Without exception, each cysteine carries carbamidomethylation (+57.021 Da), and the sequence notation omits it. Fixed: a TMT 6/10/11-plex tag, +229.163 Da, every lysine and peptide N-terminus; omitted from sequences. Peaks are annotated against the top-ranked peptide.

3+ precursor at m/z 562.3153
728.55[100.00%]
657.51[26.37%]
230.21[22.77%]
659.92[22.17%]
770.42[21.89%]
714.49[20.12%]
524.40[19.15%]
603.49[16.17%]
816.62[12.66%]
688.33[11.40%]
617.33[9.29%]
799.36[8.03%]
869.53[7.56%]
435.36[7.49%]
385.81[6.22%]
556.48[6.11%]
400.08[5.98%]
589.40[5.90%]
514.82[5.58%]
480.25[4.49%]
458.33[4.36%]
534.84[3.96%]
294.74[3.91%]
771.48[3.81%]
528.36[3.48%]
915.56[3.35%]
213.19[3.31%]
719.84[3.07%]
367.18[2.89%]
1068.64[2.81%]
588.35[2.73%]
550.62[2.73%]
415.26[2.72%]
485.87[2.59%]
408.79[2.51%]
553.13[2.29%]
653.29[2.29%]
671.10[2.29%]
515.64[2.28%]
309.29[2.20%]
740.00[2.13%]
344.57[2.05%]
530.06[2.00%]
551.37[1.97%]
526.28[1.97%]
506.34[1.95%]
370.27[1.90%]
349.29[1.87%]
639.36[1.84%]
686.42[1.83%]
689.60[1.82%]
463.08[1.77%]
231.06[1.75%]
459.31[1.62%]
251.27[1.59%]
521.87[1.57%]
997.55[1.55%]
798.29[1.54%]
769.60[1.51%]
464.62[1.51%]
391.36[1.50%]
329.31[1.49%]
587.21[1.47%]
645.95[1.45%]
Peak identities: y2 at 230.21 | y3 at 367.18 | y4 at 480.25 | y5 at 617.33 | y5²⁺ at 309.29 | y6 at 688.33 | y7 at 816.62 | y7²⁺ at 408.79 | y8 at 915.56 | y8²⁺ at 458.33 | y9²⁺ at 514.82 | b2 at 415.26 | b3 at 528.36 | b4 at 657.51 | b5 at 770.42 | b6 at 869.53 | b6²⁺ at 435.36 | b7 at 997.55 | b8 at 1068.64 | b8²⁺ at 534.84 | b9²⁺ at 603.49 | b10²⁺ at 659.92 | b11²⁺ at 728.55 | y2-NH3 at 213.19 | y7-NH3 at 799.36 | b5 isotope at 771.48
Assignment: NALELVQAHIHPN
Certainty: confident
Elemental formula: C72[13C]4H122N21[15N]O21
Bonds covered: 10 of 12
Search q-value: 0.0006
Protein: T-complex protein 1 subunit alpha (PAPYR_5916, A0ABQ8UGI0)
Location: 488-500
Neutral mass: 1683.924 Da
Order not shown by the fragments: N1-A2, P12-N13

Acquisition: The sample comes from Paratrimastix pyriformis. The protein sample was treated with trypsin for digestion. For these measurements the instrument was Orbitrap Fusion and fragmentation was done by CID. Low-resolution MS/MS; allow 0.5 m/z on fragment masses.